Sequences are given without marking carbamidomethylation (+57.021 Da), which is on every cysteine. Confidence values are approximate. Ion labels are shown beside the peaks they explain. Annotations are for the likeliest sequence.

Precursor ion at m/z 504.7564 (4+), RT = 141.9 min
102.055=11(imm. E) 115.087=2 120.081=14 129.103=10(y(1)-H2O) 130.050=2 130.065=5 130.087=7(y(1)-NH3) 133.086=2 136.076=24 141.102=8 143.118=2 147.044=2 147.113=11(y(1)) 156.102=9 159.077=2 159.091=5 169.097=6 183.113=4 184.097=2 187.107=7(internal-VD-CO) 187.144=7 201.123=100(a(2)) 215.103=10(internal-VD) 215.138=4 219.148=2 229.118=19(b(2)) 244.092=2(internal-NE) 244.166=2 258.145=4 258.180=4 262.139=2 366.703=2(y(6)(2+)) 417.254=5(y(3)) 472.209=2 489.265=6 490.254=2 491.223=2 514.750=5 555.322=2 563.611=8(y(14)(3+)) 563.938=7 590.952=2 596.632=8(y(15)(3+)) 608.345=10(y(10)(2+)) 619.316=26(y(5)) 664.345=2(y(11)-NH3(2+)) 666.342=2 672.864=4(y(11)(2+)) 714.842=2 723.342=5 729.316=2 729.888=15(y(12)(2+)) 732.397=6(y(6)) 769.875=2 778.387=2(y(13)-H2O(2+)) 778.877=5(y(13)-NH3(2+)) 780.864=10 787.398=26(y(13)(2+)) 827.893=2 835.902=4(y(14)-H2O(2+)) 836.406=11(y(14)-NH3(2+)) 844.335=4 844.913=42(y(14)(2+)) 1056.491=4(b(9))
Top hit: DIVDDNEVRDLISDRNK
How sure: 99%
Chemical formula: C82H138N26O33
Precursor error: +2.2 ppm
Explained intensity: 68%
Species: Homo sapiens

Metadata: The origin of the sample is Homo sapiens. Recorded for this sample: material: colorectal tissue, microdissected cells (FFPE); clinical group: cancer. Enzyme: trypsin. Fragmentation was carried out by HCD.